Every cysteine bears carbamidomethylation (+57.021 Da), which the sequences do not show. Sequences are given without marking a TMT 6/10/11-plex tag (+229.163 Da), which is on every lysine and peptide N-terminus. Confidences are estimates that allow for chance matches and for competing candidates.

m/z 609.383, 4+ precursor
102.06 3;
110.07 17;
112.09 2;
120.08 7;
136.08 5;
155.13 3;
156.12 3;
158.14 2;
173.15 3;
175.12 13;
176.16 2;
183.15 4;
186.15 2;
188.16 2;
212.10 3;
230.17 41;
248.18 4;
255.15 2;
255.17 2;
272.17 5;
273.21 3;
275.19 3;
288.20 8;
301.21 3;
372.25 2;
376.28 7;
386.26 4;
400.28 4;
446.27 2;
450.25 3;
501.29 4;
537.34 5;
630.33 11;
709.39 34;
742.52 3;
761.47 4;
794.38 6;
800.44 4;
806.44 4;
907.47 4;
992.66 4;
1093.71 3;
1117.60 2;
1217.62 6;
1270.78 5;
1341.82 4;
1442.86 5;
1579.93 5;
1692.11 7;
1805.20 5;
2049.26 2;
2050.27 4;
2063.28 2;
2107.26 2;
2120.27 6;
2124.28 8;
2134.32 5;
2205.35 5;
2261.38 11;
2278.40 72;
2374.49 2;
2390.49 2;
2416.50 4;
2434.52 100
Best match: AAEEIGIKATHIKLPR
Assignment confidence: 99%
Modified residues: only the fixed ones
Elemental formula: C102[13C]12H195N26[15N]3O28
Calculated mass: 2433.5040 Da
Explained intensity: 51%
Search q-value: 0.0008
From protein: C-1-tetrahydrofolate synthase, cytoplasmic (MTHFD1, P11586)
Observed mass: 2433.503 Da
Stretches of unproven order: I7-K8
Peak labels:
y1: 175.12
y2: 272.17
y4: 742.52
y6: 992.66
y7: 1093.71
y11: 1692.11
y12: 1805.20
y14: 2063.28
y15: 2134.32
b1: 301.21
b2: 372.25
b3: 501.29
b4: 630.33
b6: 800.44
b8: 1270.78
b9: 1341.82
b10: 1442.86
b11: 1579.93
b13: 2050.27
y2-NH3: 255.15
a1: 273.21
p: 2434.52
immonium E: 102.06
immonium H: 110.07
immonium R-NH3: 112.09
whole tag: 230.17

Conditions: The sample is from Homo sapiens. Peptides were generated by digestion with trypsin. Analysis was carried out on Q Exactive HF-X. Where isotope peaks gave a fragment's charge, it was converted to its singly charged m/z.